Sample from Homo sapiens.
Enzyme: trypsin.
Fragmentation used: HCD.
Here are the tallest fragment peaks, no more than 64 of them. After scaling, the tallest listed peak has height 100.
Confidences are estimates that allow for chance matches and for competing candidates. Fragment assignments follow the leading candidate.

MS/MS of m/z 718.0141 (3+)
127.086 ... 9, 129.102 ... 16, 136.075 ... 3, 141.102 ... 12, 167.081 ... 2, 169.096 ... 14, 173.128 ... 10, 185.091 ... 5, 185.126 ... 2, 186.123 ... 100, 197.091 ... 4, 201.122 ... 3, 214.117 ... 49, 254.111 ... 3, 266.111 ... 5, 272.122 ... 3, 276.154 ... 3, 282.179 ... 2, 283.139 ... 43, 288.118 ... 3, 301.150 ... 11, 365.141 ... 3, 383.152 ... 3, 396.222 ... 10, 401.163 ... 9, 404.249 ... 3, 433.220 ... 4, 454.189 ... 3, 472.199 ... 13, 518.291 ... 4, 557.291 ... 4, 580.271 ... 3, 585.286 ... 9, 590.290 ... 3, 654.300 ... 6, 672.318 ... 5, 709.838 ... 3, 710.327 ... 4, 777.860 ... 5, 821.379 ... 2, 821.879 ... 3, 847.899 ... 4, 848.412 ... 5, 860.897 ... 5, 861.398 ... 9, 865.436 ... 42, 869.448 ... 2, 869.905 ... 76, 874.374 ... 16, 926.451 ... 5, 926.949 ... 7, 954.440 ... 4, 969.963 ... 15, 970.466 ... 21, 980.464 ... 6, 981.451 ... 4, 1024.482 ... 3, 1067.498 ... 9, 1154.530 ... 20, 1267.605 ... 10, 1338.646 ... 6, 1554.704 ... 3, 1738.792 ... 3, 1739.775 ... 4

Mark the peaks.
mz,ion
276.154,y2 +EK
404.249,y3 +K
518.291,y4 +N
865.436,y7 +PSY
433.220,y7(2+)
980.464,y8 +D
1067.498,y9 +S
1154.530,y10 +S
1267.605,y11 +L
1338.646,y12 +A
1554.704,y14 +SE
777.860,y14(2+)
821.379,y15(2+) +S
1738.792,y16 +P
869.905,y16(2+)
926.451,y17(2+) +I
969.963,y18(2+) +S
214.117,b2 +NV
301.150,b3 +S
129.102,y1-18
848.412,y7-17
860.897,y16-18(2+)
861.398,y16-17(2+)
197.091,b2-17
283.139,b3-18
396.222,b4-18
186.123,a2
167.081,int(PS-18)
173.128,int(SI-28)
185.091,int(PS)
185.126,int(AL)
201.122,int(SI)
254.111,int(PSS-18)
272.122,int(PSS)
288.118,int(SEA)
365.141,int(SYN)
401.163,int(PSSE)
472.199,int(PSSEA)
585.286,int(PSSEAL)
590.290,int(PSYNK)
136.075,Y immonium
821.879,y15(2+) isotope
926.949,y17(2+) isotope
970.466,y18(2+) isotope

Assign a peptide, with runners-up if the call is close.
1. NVSIPSSEALSSDPSYNKEK: 0.99

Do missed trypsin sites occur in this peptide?
1 altogether: after K18.

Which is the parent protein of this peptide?
Selenocysteine insertion sequence-binding protein 2 (SECISBP2, Q96T21), residues 336 to 355.